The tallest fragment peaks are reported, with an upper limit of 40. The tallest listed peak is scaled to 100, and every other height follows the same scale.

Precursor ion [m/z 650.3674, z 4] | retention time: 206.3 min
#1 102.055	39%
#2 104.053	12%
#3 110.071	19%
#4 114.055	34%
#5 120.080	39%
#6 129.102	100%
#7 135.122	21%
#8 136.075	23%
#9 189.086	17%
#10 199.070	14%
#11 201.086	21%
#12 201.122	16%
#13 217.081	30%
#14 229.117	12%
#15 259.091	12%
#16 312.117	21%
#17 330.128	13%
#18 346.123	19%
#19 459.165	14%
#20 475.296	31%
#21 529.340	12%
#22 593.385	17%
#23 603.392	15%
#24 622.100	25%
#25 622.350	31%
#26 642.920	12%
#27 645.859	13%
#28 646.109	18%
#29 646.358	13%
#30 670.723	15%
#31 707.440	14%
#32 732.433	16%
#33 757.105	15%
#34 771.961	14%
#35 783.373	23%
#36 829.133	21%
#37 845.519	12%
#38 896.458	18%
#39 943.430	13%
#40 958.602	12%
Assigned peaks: y4+ at 475.296, y5+ +K at 603.392, y6+ +E at 732.433, y7+ +L at 845.519, y8+ +L at 958.602, y9++ +V at 529.340, y10++ +K at 593.385, y11++ +V at 642.920, y12++ +E at 707.440, y13++ +E at 771.961, y19+++ at 757.105, y21+++ +SE at 829.133, y21++++ at 622.100, b1+ +(ac)-A at 114.055, b2+ +S at 201.086, b3+ +E at 330.128, b8+ at 943.430, y1-H2O+ at 129.102, b3-H2O+ at 312.117, p-H2O++++ at 645.859, p-NH3++++ at 646.109, internal SE-CO at 189.086, internal SE-H2O at 199.070, internal DL-CO at 201.122, internal SE at 217.081, internal DL at 229.117, internal EE at 259.091, internal SEE at 346.123, Imm-E at 102.055, y21++++ isotope at 622.350, p-NH3++++ isotope at 646.358
Putative peptide: (ac)-ASEELQKDLEEVKVLLEKATRK
P(correct): 0.99
PTMs: acetylation on the N-terminus
Chemical formula: C113H196N30O39
Calculated monoisotopic mass: 2597.4276 Da
Precursor mass error: +5.0 ppm
Matched intensity: 78%
From protein: Calcyclin-binding protein (CACYBP, Q9HB71)
Species: Homo sapiens
Precursor neutral mass: 2597.440 Da
Residues the ladder does not order: E4-D8, A19-K22

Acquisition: The sample comes from Homo sapiens. Enzyme used for proteolysis: trypsin. Precursor fragmentation: HCD.